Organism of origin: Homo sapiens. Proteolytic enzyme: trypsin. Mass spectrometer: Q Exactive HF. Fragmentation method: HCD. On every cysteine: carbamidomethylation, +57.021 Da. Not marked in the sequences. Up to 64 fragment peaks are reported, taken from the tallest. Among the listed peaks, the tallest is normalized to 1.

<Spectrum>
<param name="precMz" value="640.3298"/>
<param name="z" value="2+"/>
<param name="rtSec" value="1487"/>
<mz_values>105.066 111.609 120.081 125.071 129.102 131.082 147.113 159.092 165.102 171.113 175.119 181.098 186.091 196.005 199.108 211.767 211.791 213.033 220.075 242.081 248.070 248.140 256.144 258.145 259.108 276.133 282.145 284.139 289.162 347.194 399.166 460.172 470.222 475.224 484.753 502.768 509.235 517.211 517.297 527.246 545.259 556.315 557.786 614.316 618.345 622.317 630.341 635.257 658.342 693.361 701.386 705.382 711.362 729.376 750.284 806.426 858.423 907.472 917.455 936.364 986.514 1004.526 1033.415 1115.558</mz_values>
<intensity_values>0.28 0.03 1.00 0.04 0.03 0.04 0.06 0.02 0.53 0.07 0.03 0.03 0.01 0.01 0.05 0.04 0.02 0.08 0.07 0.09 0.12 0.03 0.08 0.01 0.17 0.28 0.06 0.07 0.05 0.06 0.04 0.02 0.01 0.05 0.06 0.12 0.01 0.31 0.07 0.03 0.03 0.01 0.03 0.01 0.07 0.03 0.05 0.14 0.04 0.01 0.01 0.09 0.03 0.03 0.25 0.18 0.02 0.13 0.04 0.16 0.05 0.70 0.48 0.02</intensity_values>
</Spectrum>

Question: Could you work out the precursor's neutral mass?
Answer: Taking the proton mass 1.00728 off the m/z and then multiplying by 2 gives 1278.645 Da.

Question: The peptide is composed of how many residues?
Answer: The peptide has 12 residues.

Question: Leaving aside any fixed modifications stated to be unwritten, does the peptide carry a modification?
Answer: Negative.

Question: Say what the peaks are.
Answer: {"y1": 147.113, "y3": 347.194, "y5": 517.297, "y6": 618.345, "y7": 705.382, "y8": 806.426, "y9": 907.472, "y10": 1004.526, "y10++": 502.768, "b2": 276.133, "y1-H2O": 129.102, "y2-H2O": 258.145, "y11-H2O++": 557.786, "b2-NH3": 259.108, "a2": 248.140, "GI internal": 171.113, "PT-H2O internal": 181.098, "PT internal": 199.108, "PTTSTG internal": 545.259, "immonium F": 120.081}

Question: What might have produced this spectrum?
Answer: FQPTTSTGIAEK
Match confidence: 99%
Likely also present: SCPWDCGEGGR, charge 2, m/z 640.74; its peaks: y1 175.119, b2 248.070, y3 289.162, y5 475.224, y6 635.257, y7 750.284, y8 936.364, y9 1033.415